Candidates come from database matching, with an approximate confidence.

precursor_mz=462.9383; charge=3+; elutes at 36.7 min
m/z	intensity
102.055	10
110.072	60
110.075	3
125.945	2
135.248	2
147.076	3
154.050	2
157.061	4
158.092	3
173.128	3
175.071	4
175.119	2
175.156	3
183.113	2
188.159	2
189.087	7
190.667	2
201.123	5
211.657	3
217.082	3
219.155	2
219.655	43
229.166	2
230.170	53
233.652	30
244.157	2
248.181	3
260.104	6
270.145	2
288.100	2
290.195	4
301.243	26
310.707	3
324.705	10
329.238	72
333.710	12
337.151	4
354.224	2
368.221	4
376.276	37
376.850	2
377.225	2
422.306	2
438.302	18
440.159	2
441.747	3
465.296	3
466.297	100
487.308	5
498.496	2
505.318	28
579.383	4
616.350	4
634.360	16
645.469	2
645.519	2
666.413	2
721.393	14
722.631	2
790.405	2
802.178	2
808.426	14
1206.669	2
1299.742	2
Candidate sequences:
1) [TMT6plex]-VHLSSEEK[TMT6plex] (confidence 0.99)
Modifications: a TMT 6/10/11-plex tag on the N-terminus and a TMT 6/10/11-plex tag on K8
Mass error: +0.8 ppm
Explained intensity: 83%
Backbone bonds with an ion: 7 of 7
Neutral mass: 1385.793 Da
Order not fixed by the main ion series: none
Peak annotations: Imm-E (102.06), Imm-H (110.07), int(SS-28) (147.08), int(SS-18) (157.06), int(LS-28) (173.13), int(SS) (175.07), int(LS-18) (183.11), int(SE-28) (189.09), int(LS) (201.12), int(SE) (217.08), whole tag (230.17), b2(2+) (233.65), y2-18(2+) (244.16), y5(3+) (270.15), b3(2+) (290.20), a1 (301.24), b4-18(2+) (324.71), b1 (329.24), b4(2+) (333.71), b5-18(2+) (368.22), y1 (376.28), b5(2+) (377.23), a2 (438.30), b6(2+) (441.75), b2 (466.30), y2-18 (487.31), y2 (505.32), b3 (579.38), y3-18 (616.35), y3 (634.36), b4 (666.41), y4 (721.39), y5 (808.43)

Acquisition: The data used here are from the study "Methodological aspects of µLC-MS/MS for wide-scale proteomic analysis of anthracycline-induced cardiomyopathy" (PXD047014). The origin of the sample is Oryctolagus cuniculus. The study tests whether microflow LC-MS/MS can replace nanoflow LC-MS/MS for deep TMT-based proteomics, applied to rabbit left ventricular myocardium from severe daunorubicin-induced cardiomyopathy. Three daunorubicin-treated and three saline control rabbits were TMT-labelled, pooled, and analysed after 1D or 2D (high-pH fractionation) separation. LV myocardium lysed in SDC/urea, TCEP/MMTS, acetone precipitation, Lys-C/trypsin digestion, TMT 10-plex labelling and pooling, high-pH reversed-phase fractionation, microflow (HALO C18, 1 mm) or nanoflow LC on Q Exactive Plus, positive mode MS2. Recorded for this sample: strain: New Zealand White; material: left ventricular myocardium; tmt channels: daunorubicin-treated and saline control, 3 animals each. enzyme=trypsin. The data were collected using HCD fragmentation.